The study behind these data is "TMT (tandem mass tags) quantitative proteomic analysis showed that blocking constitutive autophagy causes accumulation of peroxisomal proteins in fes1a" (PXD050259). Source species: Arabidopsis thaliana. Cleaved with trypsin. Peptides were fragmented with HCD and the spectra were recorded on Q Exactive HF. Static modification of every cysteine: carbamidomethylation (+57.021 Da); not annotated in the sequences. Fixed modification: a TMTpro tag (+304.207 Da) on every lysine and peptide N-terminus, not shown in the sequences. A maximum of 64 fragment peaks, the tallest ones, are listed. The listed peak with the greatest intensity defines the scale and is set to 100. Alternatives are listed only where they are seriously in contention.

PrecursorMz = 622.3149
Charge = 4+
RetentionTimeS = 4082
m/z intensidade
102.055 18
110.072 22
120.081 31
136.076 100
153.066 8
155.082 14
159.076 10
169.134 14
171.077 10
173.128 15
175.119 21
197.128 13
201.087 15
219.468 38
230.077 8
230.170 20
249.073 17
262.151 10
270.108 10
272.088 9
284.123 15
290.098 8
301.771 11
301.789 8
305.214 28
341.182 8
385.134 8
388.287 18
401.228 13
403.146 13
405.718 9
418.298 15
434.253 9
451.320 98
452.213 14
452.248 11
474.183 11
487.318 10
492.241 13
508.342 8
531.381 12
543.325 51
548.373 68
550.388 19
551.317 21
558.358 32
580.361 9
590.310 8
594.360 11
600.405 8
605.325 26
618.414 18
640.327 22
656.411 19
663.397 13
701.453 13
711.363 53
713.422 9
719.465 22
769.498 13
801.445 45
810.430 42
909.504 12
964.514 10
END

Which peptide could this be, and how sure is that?
DGYAVVASDGPGEYPVITESR - 99%

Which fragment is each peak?
ion	m/z
imm Y	136.08
b4	711.36
y7	801.45
b5	810.43
cleaved tag	305.21
y5	605.33
b3	640.33
y1	175.12
imm E	102.06
int. PGE	284.12
y4	492.24
y7++	401.23
b6	909.50
y8	964.51
y2	262.15
int. DGP	270.11